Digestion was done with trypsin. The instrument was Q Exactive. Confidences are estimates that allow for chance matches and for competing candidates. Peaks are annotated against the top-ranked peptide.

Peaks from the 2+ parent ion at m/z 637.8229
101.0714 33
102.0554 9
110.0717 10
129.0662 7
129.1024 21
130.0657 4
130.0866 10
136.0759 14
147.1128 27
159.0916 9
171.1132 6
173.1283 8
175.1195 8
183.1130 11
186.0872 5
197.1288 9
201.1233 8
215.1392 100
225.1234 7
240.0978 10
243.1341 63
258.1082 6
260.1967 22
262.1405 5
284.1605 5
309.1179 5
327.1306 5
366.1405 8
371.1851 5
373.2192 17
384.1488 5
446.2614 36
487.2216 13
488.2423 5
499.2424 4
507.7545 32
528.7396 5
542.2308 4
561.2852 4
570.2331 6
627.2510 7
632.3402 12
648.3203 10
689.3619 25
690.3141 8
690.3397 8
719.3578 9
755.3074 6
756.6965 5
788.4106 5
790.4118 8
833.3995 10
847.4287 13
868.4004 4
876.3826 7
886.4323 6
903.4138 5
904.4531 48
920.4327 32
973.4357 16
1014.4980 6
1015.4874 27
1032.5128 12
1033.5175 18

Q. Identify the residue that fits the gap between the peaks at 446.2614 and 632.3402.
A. Gap of 186.0788 observed, consistent with residue mass 186.0793 for tryptophan (W).

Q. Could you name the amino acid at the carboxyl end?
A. K, that is, lysine.

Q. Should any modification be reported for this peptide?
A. None to report.

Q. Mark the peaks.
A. {"147.1128": "y1 +K", "260.1967": "y2 +L", "446.2614": "y4 +GE", "632.3402": "y5 +W", "689.3619": "y6 +G", "790.4118": "y7 +T", "847.4287": "y8 +G", "904.4531": "y9 +G", "1032.5128": "y10 +Q", "243.1341": "b2 +LE", "129.1024": "y1-H2O", "130.0866": "y1-NH3", "1014.4980": "y10-H2O", "1015.4874": "y10-NH3", "507.7545": "y10-H2O²⁺", "225.1234": "b2-H2O", "868.4004": "b9-H2O", "215.1392": "a2", "186.0872": "QG internal", "240.0978": "EQ-H2O internal", "258.1082": "EQ internal", "101.0714": "imm(Q)", "102.0554": "imm(E)", "159.0916": "imm(W)"}

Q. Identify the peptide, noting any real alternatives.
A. LEQGGTGWGELK (very high, 99%)

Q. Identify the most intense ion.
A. Ion a2 is the peak at m/z 215.1392: the first 2 residues (LE), charge 1+, minus CO.